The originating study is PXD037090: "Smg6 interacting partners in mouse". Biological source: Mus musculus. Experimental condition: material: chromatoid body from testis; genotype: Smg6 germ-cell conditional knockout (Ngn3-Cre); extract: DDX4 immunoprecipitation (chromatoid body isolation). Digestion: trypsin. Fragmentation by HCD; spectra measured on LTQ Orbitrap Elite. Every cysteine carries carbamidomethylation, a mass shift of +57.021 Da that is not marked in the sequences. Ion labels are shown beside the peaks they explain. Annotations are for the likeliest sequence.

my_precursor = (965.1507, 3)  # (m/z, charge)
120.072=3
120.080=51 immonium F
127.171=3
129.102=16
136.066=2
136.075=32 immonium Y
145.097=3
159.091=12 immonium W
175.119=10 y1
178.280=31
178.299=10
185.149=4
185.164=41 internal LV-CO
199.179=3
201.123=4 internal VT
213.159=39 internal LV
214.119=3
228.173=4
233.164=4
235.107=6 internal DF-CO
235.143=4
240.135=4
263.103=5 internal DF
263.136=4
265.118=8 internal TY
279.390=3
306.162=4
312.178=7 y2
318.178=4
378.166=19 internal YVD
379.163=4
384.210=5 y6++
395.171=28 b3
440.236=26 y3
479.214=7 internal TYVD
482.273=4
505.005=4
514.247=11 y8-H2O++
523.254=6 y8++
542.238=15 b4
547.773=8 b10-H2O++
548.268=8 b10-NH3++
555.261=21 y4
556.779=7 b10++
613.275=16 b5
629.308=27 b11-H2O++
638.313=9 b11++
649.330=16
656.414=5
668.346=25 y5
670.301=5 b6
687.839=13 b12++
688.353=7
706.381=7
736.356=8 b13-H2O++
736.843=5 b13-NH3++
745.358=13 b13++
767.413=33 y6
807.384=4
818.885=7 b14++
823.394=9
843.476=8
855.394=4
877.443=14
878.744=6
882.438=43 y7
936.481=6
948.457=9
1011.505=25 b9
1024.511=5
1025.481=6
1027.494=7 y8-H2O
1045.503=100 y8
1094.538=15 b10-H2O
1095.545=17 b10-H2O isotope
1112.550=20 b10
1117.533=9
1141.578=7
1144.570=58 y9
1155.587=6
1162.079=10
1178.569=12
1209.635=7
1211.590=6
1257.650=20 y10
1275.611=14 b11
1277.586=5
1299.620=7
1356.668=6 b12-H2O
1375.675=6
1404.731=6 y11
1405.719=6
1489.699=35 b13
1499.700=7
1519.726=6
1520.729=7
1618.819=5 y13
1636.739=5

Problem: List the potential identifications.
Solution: [-17.0265]-QPWFAGNKVTYVDFLVYDVLDQHR, probability 0.99